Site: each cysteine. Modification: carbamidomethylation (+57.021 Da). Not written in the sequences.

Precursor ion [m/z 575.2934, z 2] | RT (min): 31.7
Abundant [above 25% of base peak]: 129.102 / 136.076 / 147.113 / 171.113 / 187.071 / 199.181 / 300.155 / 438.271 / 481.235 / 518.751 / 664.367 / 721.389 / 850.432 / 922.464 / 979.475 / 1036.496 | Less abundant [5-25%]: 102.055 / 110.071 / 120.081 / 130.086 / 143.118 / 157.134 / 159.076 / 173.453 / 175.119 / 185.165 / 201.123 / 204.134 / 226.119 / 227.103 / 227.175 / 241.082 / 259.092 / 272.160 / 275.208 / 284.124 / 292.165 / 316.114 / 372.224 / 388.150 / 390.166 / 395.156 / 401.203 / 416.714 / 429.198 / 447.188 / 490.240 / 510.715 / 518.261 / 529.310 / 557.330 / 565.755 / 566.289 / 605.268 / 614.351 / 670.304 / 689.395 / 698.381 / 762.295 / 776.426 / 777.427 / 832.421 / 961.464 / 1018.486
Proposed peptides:
1. LGEEGPEYKK (prob. 99%)
Modifications: none
Formula: C51H80N12O18
Matched intensity: 76%
Termini: one end was not made by the enzyme
Annotation:
ion	m/z
y9	1036.50
y6	721.39
y1-H2O	129.10
y9^2	518.75
b2	171.11
y7	850.43
y1	147.11
y8-H2O^2	481.24
y5	664.37
int(GE)	187.07
b3	300.16
y3	438.27
y8	979.48
imm. Y	136.08
y1-NH3	130.09
y2	275.21
int(GEE)	316.11
a2	143.12
y7-H2O	832.42
int(YK)	292.17
int(PE)	227.10
y8^2	490.24
int(EE)	259.09
y9-H2O	1018.49
precursor-H2O^2	566.29
y7-H2O^2	416.71
b4	429.20
int(EGP)	284.12
int(GE-CO)	159.08
a3	272.16
y8-H2O	961.46
int(EE-H2O)	241.08
int(GPEY)	447.19
imm. E	102.06
int(PEYK)	518.26
a4	401.20
int(PEY)	390.17

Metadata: The study covers Sulfurospirillum multivorans and Sulfurospirillum cavolei NBRC 109482. Conditions of this sample: material: cells; extract: crude extract, short SDS gel cleanup. Protein digestion was performed with trypsin. Instrument and fragmentation method: Orbitrap Fusion, HCD.